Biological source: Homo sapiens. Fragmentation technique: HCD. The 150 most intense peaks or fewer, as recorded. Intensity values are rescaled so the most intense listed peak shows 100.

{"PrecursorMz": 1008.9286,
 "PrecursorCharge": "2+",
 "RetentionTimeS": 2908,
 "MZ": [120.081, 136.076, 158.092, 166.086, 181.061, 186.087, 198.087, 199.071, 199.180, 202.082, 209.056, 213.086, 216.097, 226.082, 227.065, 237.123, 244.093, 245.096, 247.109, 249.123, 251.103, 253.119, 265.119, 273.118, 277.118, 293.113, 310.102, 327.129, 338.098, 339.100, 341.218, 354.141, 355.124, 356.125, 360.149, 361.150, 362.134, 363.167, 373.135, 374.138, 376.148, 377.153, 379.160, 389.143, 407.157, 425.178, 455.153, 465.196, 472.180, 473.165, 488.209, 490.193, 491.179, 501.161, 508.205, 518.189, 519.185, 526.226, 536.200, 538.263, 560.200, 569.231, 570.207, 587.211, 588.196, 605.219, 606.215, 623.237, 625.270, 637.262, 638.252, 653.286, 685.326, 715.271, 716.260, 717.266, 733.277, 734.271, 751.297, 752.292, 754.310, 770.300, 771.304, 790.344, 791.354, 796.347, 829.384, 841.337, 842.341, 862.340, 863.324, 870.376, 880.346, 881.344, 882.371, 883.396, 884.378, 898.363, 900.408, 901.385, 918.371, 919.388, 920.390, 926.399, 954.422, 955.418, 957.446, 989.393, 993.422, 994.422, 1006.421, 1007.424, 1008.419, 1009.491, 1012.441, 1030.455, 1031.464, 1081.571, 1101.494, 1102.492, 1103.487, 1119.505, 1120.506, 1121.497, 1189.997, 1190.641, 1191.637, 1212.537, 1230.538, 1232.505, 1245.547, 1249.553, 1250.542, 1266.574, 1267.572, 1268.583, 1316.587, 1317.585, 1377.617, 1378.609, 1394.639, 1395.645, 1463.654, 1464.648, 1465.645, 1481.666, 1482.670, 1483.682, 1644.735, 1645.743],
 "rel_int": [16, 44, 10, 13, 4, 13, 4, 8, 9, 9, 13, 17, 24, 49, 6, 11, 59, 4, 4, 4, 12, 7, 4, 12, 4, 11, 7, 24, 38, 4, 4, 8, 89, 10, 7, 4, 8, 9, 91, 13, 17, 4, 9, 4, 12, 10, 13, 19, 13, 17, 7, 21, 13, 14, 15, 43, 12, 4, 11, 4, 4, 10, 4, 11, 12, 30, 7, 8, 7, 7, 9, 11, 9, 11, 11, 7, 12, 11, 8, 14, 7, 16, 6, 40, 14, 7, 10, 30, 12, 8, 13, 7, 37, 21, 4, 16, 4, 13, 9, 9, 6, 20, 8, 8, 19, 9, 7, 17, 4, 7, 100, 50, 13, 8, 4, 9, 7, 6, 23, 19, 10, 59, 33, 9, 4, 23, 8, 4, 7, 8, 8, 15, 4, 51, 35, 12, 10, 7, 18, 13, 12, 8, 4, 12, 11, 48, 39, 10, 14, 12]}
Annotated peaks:
  166.086 y1 +F
  237.123 y2 +A
  653.286 y7
  790.344 y8 +H
  919.388 y9 +E
  1006.421 y10 +S
  1119.505 y11 +L
  1266.574 y12 +F
  1394.639 y13 +Q
  1481.666 y14 +S
  1644.735 y15 +Y
  244.093 b2 +EN
  373.135 b3 +E
  536.200 b4 +Y
  623.237 b5 +S
  751.297 b6 +Q
  898.363 b7 +F
  926.399 b17²⁺
  508.205 y5-NH3
  901.385 y9-H2O
  989.393 y10-NH3
  1101.494 y11-H2O
  1249.553 y12-NH3
  625.270 y12-NH3²⁺
  1377.617 y13-NH3
  1463.654 y14-H2O
  1464.648 y14-NH3
  226.082 b2-H2O
  227.065 b2-NH3
  355.124 b3-H2O
  518.189 b4-H2O
  605.219 b5-H2O
  733.277 b6-H2O
  734.271 b6-NH3
  880.346 b7-H2O
  993.422 b8-H2O
  994.422 b8-NH3
  882.371 b16-NH3²⁺
  216.097 a2
  158.092 internal NA-CO
  186.087 internal NA
  202.082 internal SN
  251.103 internal YS
  265.119 internal EY-CO
  273.118 internal SNA
  293.113 internal EY
  354.141 internal SEH
  360.149 internal SSNA
  361.150 internal YSQ-H2O
  363.167 internal SQF
  379.160 internal YSQ
  389.143 internal NEY-H2O
  407.157 internal NEY
  425.178 internal SEHA
  526.226 internal YSQF
  120.081 imm F
  136.076 imm Y
  245.096 b2 isotope
  356.125 b3-H2O isotope
  374.138 b3 isotope
  791.354 y8 isotope
  881.344 b7-H2O isotope
  920.390 y9 isotope
  1007.424 y10 isotope
  1008.419 y10 2nd isotope
  1102.492 y11-H2O isotope
  1103.487 y11-H2O 2nd isotope
  1120.506 y11 isotope
  1267.572 y12 isotope
  1268.583 y12 2nd isotope
  1378.609 y13-NH3 isotope
  1395.645 y13 isotope
  1465.645 y14-NH3 isotope
  1482.670 y14 isotope
  1483.682 y14 2nd isotope
  1645.743 y15 isotope
Proposed sequence: ENEYSQFLSEHAGSSNAF - 99%
Modifications: none | Formula: C87H121N23O33 | Species: Homo sapiens | Observed mass: 2015.843 Da